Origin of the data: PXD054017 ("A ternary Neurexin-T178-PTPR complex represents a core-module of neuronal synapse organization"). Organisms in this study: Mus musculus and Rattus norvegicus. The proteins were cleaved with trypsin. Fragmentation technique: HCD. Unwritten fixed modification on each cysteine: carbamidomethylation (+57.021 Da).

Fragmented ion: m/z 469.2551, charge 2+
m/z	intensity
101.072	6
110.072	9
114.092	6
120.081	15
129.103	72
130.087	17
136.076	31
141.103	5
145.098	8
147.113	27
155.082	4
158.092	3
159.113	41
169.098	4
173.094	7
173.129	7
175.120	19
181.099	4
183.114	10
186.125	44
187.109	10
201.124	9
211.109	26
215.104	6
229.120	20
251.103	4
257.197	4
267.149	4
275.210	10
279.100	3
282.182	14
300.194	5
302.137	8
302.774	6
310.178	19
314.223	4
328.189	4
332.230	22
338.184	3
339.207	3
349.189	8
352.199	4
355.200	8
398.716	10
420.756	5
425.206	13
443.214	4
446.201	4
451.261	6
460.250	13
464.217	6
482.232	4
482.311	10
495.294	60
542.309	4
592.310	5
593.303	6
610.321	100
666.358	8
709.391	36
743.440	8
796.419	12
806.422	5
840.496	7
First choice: [+27.9949]-LSVDYGKK - fairly high
Mods: formylation on the N-terminus; Calculated mass: 936.4916 Da; Precursor error: +4.3 ppm; Matched intensity: 78%; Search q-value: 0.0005; Neutral mass: 936.496 Da; Residues whose order the peaks leave open: none
Annotated peaks: 114.092 a1, 129.103 y1-H2O, 130.087 y1-NH3, 136.076 imm. Y, 147.113 y1, 159.113 int(SV-CO), 169.098 int(SV-H2O), 186.125 int(GK), 187.109 int(SV), 201.124 a2, 211.109 b2-H2O, 215.104 int(VD), 229.120 b2, 251.103 int(DY-CO), 257.197 y2-H2O, 275.210 y2, 279.100 int(DY), 300.194 a3, 302.137 int(SVD), 310.178 b3-H2O, 314.223 y3-H2O, 328.189 b3, 332.230 y3, 349.189 int(YGK), 355.200 y6²⁺, 398.716 y7²⁺, 425.206 b4-H2O, 443.214 b4, 460.250 precursor-H2O²⁺, 464.217 int(DYGK), 495.294 y4, 592.310 y5-H2O, 593.303 y5-NH3, 610.321 y5, 709.391 y6, 796.419 y7